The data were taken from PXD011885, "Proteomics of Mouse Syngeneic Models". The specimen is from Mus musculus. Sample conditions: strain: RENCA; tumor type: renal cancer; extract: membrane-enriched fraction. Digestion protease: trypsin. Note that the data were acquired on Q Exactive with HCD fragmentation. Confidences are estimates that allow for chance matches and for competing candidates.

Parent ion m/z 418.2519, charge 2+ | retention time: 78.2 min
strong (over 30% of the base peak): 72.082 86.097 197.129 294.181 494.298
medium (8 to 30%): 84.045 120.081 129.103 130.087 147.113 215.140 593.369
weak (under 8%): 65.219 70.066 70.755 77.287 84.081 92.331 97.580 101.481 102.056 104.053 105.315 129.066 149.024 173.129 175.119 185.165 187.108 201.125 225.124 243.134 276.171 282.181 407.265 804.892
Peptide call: EIVSIFK
P(correct): 99%
PTMs: none; Formula: C40H66N8O11; Precursor mass error: +5.0 ppm
Peak annotations: 147.113 = y1, 294.181 = y2, 407.265 = y3, 494.298 = y4, 593.369 = y5, 243.134 = b2, 129.103 = y1-H2O, 130.087 = y1-NH3, 276.171 = y2-H2O, 225.124 = b2-H2O, 102.056 = a1, 215.140 = a2, 173.129 = internal SI-CO, 187.108 = internal VS, 201.125 = internal SI, 72.082 = imm. V, 84.045 = imm. E-H2O, 84.081 = imm. K-NH3, 86.097 = imm. L/I, 120.081 = imm. F